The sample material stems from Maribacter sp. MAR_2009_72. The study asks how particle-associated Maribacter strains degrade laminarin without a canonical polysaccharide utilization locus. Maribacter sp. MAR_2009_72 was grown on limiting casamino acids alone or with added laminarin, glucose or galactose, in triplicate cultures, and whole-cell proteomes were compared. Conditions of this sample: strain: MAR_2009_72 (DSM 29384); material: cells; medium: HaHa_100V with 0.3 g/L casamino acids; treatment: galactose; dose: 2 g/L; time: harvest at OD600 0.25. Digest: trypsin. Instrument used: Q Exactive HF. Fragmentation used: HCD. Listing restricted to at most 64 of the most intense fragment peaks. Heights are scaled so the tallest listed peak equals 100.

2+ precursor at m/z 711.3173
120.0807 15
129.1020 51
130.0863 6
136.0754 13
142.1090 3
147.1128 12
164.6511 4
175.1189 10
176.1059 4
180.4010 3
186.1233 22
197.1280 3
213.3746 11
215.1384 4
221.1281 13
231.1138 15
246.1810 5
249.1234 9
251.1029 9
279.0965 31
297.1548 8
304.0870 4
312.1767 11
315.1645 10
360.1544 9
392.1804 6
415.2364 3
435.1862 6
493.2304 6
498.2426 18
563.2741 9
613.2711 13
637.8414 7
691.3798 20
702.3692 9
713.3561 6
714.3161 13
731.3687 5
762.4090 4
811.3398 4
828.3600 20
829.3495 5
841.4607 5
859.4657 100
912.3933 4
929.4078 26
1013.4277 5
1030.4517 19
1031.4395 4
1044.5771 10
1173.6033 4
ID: YDLTTNTN(deam)GEHR
Confidence: very high, 99%
Could also be: none
Modified residues: deamidation on N8
Mass error: -1.3 ppm
Share of listed intensity explained: 35%
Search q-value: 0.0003
Measured neutral mass: 1420.620 Da
Peak assignments: 175.1189 [y1] | 312.1767 [y2] | 498.2426 [y4] | 613.2711 [y5] | 714.3161 [y6] | 828.3600 [y7] | 929.4078 [y8] | 1030.4517 [y9] | 279.0965 [b2] | 392.1804 [b3] | 493.2304 [b4] | 811.3398 [y7-NH3] | 912.3933 [y8-NH3] | 1013.4277 [y9-NH3] | 563.2741 [y10-H2O++] | 251.1029 [a2] | 136.0754 [imm(Y)]